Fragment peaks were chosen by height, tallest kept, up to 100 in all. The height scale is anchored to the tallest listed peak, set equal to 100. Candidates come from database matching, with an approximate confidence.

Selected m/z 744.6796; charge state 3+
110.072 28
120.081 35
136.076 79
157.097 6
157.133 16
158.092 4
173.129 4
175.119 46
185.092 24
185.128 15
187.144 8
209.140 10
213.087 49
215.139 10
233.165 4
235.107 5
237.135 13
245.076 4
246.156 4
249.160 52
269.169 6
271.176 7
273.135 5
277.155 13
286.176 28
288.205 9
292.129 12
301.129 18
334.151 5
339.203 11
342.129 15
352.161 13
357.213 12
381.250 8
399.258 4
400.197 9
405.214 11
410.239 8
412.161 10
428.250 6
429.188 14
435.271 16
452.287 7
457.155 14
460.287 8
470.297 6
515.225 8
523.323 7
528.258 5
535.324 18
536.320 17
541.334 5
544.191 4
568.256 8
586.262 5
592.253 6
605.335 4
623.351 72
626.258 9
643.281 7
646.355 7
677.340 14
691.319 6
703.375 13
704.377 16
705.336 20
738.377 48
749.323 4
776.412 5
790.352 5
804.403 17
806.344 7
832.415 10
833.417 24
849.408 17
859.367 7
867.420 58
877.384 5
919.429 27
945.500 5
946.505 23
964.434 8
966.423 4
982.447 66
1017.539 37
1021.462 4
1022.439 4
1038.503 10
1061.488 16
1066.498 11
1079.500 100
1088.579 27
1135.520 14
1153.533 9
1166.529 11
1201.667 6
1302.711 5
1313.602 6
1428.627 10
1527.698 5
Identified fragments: 110.07 imm H, 120.08 imm F, 136.08 imm Y, 157.10 int. SP-CO, 158.09 y1-NH3, 175.12 y1, 185.09 int. SP, 209.14 int. HV-CO, 213.09 int. PD, 235.11 int. FS, 237.14 int. HV, 245.08 int. DE, 249.16 a2, 271.18 y2-NH3, 273.14 int. YH-CO, 277.16 b2, 288.21 y2, 292.13 int. YQ, 301.13 int. YH, 342.13 int. PDE, 352.16 int. HVD, 400.20 int. YHV, 405.21 b3, 429.19 int. QYH, 435.27 y3, 457.16 int. PDED, 515.23 int. YHVD, 528.26 int. QYHV, 536.32 y4, 544.19 int. PDEDS, 592.25 int. YQYH, 605.34 y5-H2O, 623.35 y5, 677.34 a5, 705.34 b5, 738.38 y6, 776.41 a6, 804.40 b6, 849.41 y7-H2O, 867.42 y7, 919.43 b7, 964.43 y8-H2O, 982.45 y8, 1038.50 a8, 1061.49 y9-H2O, 1066.50 b8, 1079.50 y9, 1135.52 b9-H2O, 1153.53 b9, 1166.53 y10, 1313.60 y11, 1428.63 y12, 1527.70 y13
Sequence: LYQYHVDFSPDEDSTFIR
Confidence: 99%
Theoretical neutral mass: 2231.0171 Da
Precursor mass error: -0.1 ppm
Bonds covered: 15 of 17
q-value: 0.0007
Source protein: Piwi-like protein Siwi (LOC118265711, A0A2H1VJ96)
Position in protein: 161-178
Organism: Spodoptera frugiperda
Order not shown by the fragments: L1-Y2, Y4-H5

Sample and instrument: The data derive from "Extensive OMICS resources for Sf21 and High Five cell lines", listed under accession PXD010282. Species in the dataset: Spodoptera frugiperda and Trichoplusia ni. Conditions of this sample: strain: Sf21; material: cells; extract: tryptic peptides, high pH reversed-phase prefractionated; method: MaxQuant Andromeda peak list, HCD FTMS. Digestion was done with trypsin. Processing: isotope clusters collapsed and converted to charge 1; other peaks left as measured.